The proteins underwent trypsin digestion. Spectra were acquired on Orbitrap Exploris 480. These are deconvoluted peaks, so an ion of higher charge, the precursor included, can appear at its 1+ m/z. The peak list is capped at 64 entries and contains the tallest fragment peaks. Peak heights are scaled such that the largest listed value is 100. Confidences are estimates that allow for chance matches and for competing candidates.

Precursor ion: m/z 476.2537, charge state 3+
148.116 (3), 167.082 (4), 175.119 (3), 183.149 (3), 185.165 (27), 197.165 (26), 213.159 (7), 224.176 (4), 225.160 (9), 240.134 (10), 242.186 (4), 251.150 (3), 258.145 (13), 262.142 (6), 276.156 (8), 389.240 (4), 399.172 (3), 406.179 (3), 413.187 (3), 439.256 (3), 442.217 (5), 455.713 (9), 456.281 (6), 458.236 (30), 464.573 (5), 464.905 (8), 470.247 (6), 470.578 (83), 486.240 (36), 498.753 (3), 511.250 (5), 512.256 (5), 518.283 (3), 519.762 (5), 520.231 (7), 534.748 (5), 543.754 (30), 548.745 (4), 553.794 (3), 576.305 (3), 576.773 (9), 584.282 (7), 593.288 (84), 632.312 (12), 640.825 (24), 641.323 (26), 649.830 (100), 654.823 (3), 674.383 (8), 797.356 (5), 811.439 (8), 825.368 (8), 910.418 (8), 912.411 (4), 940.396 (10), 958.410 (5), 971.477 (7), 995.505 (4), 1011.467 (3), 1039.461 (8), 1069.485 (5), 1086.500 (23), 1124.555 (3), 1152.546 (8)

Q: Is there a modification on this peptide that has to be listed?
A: Yes, namely carbamidomethylation on C5.

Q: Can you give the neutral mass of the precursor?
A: 1425.739 Da, where the mass equals 3 times (m/z − 1.00728).

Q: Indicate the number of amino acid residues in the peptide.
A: 11 residues.

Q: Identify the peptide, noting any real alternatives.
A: KLVDC[Carbamidomethyl]HRELEK 0.99

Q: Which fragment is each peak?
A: 276.156 (y2), 389.240 (y3), 518.283 (y4), 674.383 (y5), 811.439 (y6), 971.477 (y7), 486.240 (y7^2+), 1086.500 (y8), 543.754 (y8^2+), 593.288 (y9^2+), 649.830 (y10^2+), 242.186 (b2), 456.281 (b4), 519.762 (b8^2+), 576.305 (b9^2+), 640.825 (b10^2+), 258.145 (y2-H2O), 534.748 (y8-H2O^2+), 584.282 (y9-H2O^2+), 224.176 (b2-H2O), 225.160 (b2-NH3), 439.256 (b4-NH3), 511.250 (b8-NH3^2+), 632.312 (b10-NH3^2+), 470.247 (prec-H2O^3+), 470.578 (prec-NH3^3+), 185.165 (internal LV-CO), 213.159 (internal LV), 641.323 (b10^2+ isotope)